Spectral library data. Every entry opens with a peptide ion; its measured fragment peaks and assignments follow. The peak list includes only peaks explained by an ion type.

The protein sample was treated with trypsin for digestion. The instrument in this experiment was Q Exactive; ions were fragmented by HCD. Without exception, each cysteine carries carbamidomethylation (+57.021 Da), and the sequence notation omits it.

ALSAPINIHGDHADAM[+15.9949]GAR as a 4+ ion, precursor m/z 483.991
141.102	4	internal AP-CO
157.133	100	a2
159.076	12	internal SA
169.097	4	internal AP
173.128	3	internal LS-CO
175.119	8	y1
183.113	4	internal LS-H2O
183.149	51	internal PI-CO
185.128	31	b2
195.087	4	internal HG
200.139	6	internal IN-CO
201.123	3	internal LS
211.144	16	internal PI
228.134	5	internal IN
254.150	8	b3-H2O
256.129	4	internal SAP
272.160	5	b3
303.177	6	y3
310.114	6	internal HGD
325.187	27	b4-H2O
365.193	5	internal NIH
386.214	3	y4-CH4SO
422.690	5	y8²⁺
438.270	6	internal PINI
457.252	11	y5-CH4SO
476.716	2	y10-CH4SO²⁺
498.569	3	y14³⁺
498.902	3	y14³⁺ isotope
508.714	9	y10²⁺
521.250	11	y5
530.920	38	y15³⁺
545.245	21	y11-CH4SO²⁺
568.239	3	y11-H2O²⁺
572.279	8	y6-CH4SO
575.330	4	internal PINIH
577.244	25	y11²⁺
601.786	4	y12-CH4SO²⁺
633.785	8	y12²⁺
636.277	11	y6
643.316	9	y7-CH4SO
658.808	17	y13-CH4SO²⁺
681.801	3	y13-H2O²⁺
682.297	3	y13-NH3²⁺
690.807	33	y13²⁺
707.313	8	y7
715.349	10	y14-CH4SO²⁺
747.347	12	y14²⁺
763.876	9	y15-CH4SO²⁺
764.377	11	y15-CH4SO²⁺ isotope
780.373	6	y8-CH4SO
795.874	14	y15²⁺
844.369	7	y8
952.423	11	y10-CH4SO
1016.422	12	y10
1089.483	5	y11-CH4SO
1153.478	4	y11
Probability correct: 0.99

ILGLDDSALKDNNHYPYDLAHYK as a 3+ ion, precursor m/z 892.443
199.181	97	a2
227.175	42	b2
273.135	7	internal HY-CO
284.197	56	b3
286.140	6	internal GLD
301.129	15	internal HY
310.176	22	y2
322.188	4	internal LAH
376.150	7	internal PYD
389.130	3	internal DDSA
399.224	8	internal LGLD
401.166	5	internal GLDD
447.235	29	y3
503.754	4	y8²⁺
512.309	4	b5
518.273	11	y4
560.275	5	internal PYDLA
631.357	24	y5
697.332	16	internal PYDLAH
746.385	6	y6
753.881	7	b14²⁺
817.052	6	y21³⁺
817.386	12	y21³⁺ isotope
825.369	4	y13²⁺
835.412	5	b15²⁺
835.913	6	b15²⁺ isotope
854.747	5	y22³⁺
855.081	12	y22³⁺ isotope
889.417	6	y14²⁺
889.921	9	y14²⁺ isotope
909.447	5	y7
945.960	6	y15²⁺
981.480	5	y16²⁺
988.489	5	y8-H2O
1006.500	100	y8
1016.487	4	y17-NH3²⁺
1024.995	12	y17²⁺
1082.504	11	y18²⁺
1131.514	7	y19-NH3²⁺
1140.023	18	y19²⁺
1140.524	27	y19²⁺ isotope
1152.526	6	y9-NH3
1169.563	23	y9
1196.568	4	y20²⁺
1216.072	4	y21-H2O²⁺
1216.568	13	y21-NH3²⁺
1225.076	38	y21²⁺
1306.623	5	y10
1307.625	5	y10 isotope
1369.704	4	b13
1534.704	6	y12
1649.732	7	y13
1777.829	4	y14
Probability correct: 0.99

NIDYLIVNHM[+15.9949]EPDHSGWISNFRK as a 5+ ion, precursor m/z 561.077
200.139	100	a2
211.108	5	b2-NH3
228.134	17	b2
343.161	4	b3
351.177	4	internal VNH
392.181	21	internal IDY
450.283	6	y3
505.263	4	internal IDYL
547.299	4	y4-NH3
547.792	6	y9²⁺
564.326	15	y4
616.319	11	y10²⁺
619.621	6	y15³⁺
634.332	5	y5-NH3
651.357	40	y5
657.636	9	y16³⁺
690.659	16	y17³⁺
722.357	14	y12²⁺
728.355	22	b12²⁺
764.442	17	y6
766.047	10	y19³⁺
828.399	4	y14-CH4SO²⁺
860.395	5	y14²⁺
928.929	6	y15²⁺
950.522	6	y7
953.950	4	y16-CH4SO²⁺
985.950	6	y16²⁺
1007.542	16	y8
1094.573	13	y9
1231.636	4	y10
Probability correct: 0.99

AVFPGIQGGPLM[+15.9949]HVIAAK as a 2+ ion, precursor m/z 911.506
129.102	41	y1-H2O
130.086	14	y1-NH3
143.118	39	a2
147.113	30	y1
171.113	53	b2
200.139	8	y2-H2O
201.123	7	y2-NH3
218.150	28	y2
268.165	51	internal PGI
289.187	52	y3
302.150	29	internal FPG
318.181	17	b3
387.239	21	a4
396.224	48	internal PGIQ
402.271	41	y4
415.233	10	b4
453.245	6	internal PGIQG
472.255	11	b5
501.339	12	y5
557.345	10	a6
585.340	9	b6
610.828	12	y12-NH3²⁺
638.399	19	y6
704.391	8	y14²⁺
720.919	60	y15-CH4SO²⁺
744.412	11	y15-NH3²⁺
752.918	100	y15²⁺
785.439	6	y7
794.454	16	y16-CH4SO²⁺
794.956	20	y16-CH4SO²⁺ isotope
826.453	22	y16²⁺
826.954	29	y16²⁺ isotope
931.571	9	y9-CH4SO
988.595	11	y10-CH4SO
995.573	16	y9
1045.616	34	y11-CH4SO
1052.594	16	y10
1109.614	60	y11
1173.675	16	y12-CH4SO
1220.649	27	y12-NH3
1237.673	21	y12
1343.784	9	y14-CH4SO
1407.780	13	y14
1440.833	27	y15-CH4SO
1504.833	37	y15
Probability correct: 0.99